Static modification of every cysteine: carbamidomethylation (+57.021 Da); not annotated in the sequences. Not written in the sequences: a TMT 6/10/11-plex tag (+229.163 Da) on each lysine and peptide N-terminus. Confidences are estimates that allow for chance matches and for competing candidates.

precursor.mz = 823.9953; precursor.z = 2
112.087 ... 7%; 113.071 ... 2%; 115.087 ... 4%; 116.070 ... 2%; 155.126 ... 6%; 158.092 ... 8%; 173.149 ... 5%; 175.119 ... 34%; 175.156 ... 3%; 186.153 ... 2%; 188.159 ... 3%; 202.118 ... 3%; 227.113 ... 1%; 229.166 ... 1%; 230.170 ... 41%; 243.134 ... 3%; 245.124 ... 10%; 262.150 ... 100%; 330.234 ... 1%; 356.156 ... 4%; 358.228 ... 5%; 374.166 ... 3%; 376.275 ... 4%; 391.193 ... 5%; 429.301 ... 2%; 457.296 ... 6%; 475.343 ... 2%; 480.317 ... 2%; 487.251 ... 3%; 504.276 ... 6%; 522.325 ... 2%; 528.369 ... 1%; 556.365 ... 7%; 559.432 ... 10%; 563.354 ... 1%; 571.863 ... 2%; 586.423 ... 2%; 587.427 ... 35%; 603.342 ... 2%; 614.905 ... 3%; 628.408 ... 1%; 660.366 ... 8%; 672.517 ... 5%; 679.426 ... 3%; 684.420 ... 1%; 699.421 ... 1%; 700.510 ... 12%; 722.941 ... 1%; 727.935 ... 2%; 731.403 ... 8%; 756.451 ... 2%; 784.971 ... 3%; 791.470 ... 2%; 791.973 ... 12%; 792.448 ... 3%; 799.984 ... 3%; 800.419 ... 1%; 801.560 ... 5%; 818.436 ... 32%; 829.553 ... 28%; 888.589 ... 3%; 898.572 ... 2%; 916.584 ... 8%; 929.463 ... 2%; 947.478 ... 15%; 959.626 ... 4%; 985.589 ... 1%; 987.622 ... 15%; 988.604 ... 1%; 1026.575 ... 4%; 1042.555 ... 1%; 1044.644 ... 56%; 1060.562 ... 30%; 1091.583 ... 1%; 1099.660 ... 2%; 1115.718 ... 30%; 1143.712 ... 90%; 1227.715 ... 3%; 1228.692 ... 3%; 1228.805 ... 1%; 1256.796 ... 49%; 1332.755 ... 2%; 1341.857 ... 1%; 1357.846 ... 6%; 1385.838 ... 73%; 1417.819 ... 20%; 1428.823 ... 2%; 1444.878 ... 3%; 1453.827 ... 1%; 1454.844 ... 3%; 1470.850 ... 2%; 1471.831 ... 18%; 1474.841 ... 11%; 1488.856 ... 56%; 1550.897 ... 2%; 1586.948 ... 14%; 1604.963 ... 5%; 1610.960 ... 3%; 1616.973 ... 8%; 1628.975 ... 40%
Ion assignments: 112.087 [immonium R-17], 158.092 [y(1)-17], 175.119 [y(1)], 230.170 [tag ion], 243.134 [internal LE], 245.124 [y(2)-17], 262.150 [y(2)], 374.166 [y(3)-17], 391.193 [y(3)], 487.251 [y(4)-17], 504.276 [y(4)], 559.432 [a(1)], 563.354 [b(7)-18^2+], 587.427 [b(1)], 603.342 [y(5)], 660.366 [y(6)], 672.517 [a(2)], 684.420 [b(9)-18^2+], 700.510 [b(2)], 727.935 [b(10)-18^2+], 731.403 [y(7)], 800.419 [y(8)-18], 801.560 [a(3)], 818.436 [y(8)], 829.553 [b(3)], 888.589 [a(4)], 898.572 [b(4)-18], 916.584 [b(4)], 929.463 [y(9)-18], 947.478 [y(9)], 959.626 [a(5)], 987.622 [b(5)], 1042.555 [y(10)-18], 1044.644 [b(6)], 1060.562 [y(10)], 1115.718 [a(7)], 1143.712 [b(7)], 1228.805 [a(8)], 1256.796 [b(8)], 1357.846 [a(9)], 1385.838 [b(9)]
Matches:
1. KLESAGVIESR - 99%
PTMs: only the fixed ones; Chemical formula: C66[13C]8H129N17[15N]2O22; Monoisotopic mass: 1645.9769 Da; Precursor error: -0.5 ppm; Explained intensity: 71%; Bond coverage: 10 of 10; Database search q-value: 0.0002; Protein's organism: Staphylococcus aureus; Observed mass: 1645.976 Da; Stretches of unproven order: none

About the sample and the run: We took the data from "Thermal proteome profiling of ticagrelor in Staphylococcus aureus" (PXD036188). Sample origin: Staphylococcus aureus. Experimental condition: tmt mix: ticagrelor doses and temperatures (2D thermal proteome profiling). Proteolytic enzyme: trypsin. Spectra from Q Exactive.